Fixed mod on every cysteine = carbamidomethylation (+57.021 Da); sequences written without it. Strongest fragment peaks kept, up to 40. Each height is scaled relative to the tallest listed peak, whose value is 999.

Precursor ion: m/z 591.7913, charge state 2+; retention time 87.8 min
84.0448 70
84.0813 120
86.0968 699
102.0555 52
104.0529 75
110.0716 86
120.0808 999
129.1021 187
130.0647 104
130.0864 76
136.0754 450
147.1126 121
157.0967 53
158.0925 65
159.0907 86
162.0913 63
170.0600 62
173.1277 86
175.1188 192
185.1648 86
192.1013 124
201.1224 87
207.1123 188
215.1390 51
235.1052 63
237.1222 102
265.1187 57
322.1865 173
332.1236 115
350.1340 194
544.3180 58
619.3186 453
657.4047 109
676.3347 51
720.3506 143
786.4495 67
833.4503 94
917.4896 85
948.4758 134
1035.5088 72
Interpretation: FSDLTPAEFR
ID confidence: confident
Chemical formula: C54H79N13O17; Calculated mass: 1181.5717 Da; Precursor mass error: -3.1 ppm; Intensity explained: 59%; Order not fixed by the main ion series: L4-T5, P6-E8
Fragment ions:
- Imm-F, 120.0808
- Imm-L/I, 86.0968
- y5, 619.3186
- b3, 350.1340
- y1, 175.1188
- a2, 207.1123
- y2, 322.1865
- y8, 948.4758
- b3-H2O, 332.1236
- y7, 833.4503
- y9, 1035.5088
- Imm-E-H2O, 84.0448
- y1-NH3, 158.0925
- b2, 235.1052
- Imm-E, 102.0555
- int LT, 215.1390

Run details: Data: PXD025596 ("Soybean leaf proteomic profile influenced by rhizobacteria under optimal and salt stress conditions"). The analysed material came from Glycine max. Leaf protein extracted with a plant total protein kit after methanol/acetone washes, tryptic digestion, shotgun LC-MS/MS on Orbitrap, Mascot search against soybean RefSeq. Recorded for this sample: material: leaf; setting: growth chamber, vermiculite; time: 28 days after planting. Proteolysis: trypsin. Measured on Q Exactive HF.